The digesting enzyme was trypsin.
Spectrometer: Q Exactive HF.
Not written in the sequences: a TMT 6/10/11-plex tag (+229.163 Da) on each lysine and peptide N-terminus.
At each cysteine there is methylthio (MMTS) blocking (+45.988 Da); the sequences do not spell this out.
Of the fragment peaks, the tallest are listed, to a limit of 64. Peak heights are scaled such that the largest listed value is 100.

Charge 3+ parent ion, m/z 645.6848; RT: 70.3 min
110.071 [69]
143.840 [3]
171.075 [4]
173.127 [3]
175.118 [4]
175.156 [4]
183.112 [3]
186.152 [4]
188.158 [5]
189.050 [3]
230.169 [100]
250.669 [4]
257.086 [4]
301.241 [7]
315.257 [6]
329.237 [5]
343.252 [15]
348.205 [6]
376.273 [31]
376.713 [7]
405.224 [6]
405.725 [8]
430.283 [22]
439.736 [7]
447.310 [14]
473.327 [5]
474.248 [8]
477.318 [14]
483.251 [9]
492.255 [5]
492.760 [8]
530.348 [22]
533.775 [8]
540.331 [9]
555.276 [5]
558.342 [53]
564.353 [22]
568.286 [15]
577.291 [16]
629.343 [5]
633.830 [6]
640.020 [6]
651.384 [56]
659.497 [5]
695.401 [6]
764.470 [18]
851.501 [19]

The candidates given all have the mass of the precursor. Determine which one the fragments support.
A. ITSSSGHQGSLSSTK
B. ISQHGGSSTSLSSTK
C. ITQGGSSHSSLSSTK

Select B (ISQHGGSSTSLSSTK). Matching b and y ions: 7 for A, 14 for B and 7 for C.

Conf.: very high
Explained peaks: 110.071 [immonium H]; 230.169 [tag ion]; 315.257 [a1]; 343.252 [b1]; 348.205 [b4(2+)]; 376.273 [y1]; 376.713 [b5(2+)]; 405.224 [b6(2+)]; 430.283 [b2]; 439.736 [b7-H2O(2+)]; 477.318 [y2]; 483.251 [b8-H2O(2+)]; 492.255 [b8(2+)]; 530.348 [a3]; 533.775 [b9-H2O(2+)]; 540.331 [b3-H2O]; 558.342 [b3]; 564.353 [y3]; 577.291 [b10-H2O(2+)]; 633.830 [b11-H2O(2+)]; 651.384 [y4]; 695.401 [b4]; 764.470 [y5]; 851.501 [y6]